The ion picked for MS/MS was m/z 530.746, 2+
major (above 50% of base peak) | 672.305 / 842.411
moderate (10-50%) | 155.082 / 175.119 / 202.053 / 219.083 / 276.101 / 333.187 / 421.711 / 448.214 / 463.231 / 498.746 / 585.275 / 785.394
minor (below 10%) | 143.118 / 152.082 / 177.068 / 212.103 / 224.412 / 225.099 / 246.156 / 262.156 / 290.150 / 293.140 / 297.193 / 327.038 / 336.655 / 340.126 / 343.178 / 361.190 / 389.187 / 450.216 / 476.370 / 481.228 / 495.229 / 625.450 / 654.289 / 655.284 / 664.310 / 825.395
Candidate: AM(+15.99)GISHDSAR
Estimated confidence: near certain, 99%
Formula: C41H69N15O16S | Theoretical neutral mass: 1059.4767 Da | Explained intensity: 91% | Bond coverage: 9 of 9 | Neutral mass: 1059.477 Da
Ions assigned: b2-CH4SO+ = 155.082 | y1+ = 175.119 | b3-CH4SO+ = 212.103 | b2+ = 219.083 | internal-SH = 225.099 | y2+ = 246.156 | b3+ = 276.101 | y5++ = 293.140 | y3+ = 333.187 | y6++ = 336.655 | internal-SHD = 340.126 | a4+ = 361.190 | b4+ = 389.187 | y8++ = 421.711 | y4+ = 448.214 | y9-CH4SO++ = 463.231 | y9++ = 495.229 | parent-CH4SO++ = 498.746 | y5+ = 585.275 | y6-H2O+ = 654.289 | y6-NH3+ = 655.284 | y6+ = 672.305 | y7+ = 785.394 | y8+ = 842.411

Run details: The specimen is from Arabidopsis thaliana. Cleaved with trypsin.